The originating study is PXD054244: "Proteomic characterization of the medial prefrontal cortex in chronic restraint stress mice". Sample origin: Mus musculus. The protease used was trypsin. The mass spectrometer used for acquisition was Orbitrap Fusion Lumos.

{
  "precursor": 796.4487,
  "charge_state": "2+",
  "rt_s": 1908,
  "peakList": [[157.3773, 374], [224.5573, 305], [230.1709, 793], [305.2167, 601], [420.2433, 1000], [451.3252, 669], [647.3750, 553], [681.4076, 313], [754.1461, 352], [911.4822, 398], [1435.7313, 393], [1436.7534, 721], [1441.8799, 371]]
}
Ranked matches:
1. [TMTpro]-DLNTYTEK[TMTpro] - almost certain
Mods: a TMTpro tag on the N-terminus and a TMTpro tag on K8
Calculated monoisotopic mass: 1590.8750 Da
Error: +4.9 ppm
Share of listed intensity explained: 52%
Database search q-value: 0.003
Taxon: Mus musculus
Precursor neutral mass: 1590.883 Da
Residues the ladder does not order: L2-N3, T4-Y5, T6-E7
What each peak is:
420.2433 → b1
451.3252 → y1
305.2167 → whole tag
647.3750 → b3
911.4822 → b5
681.4076 → y3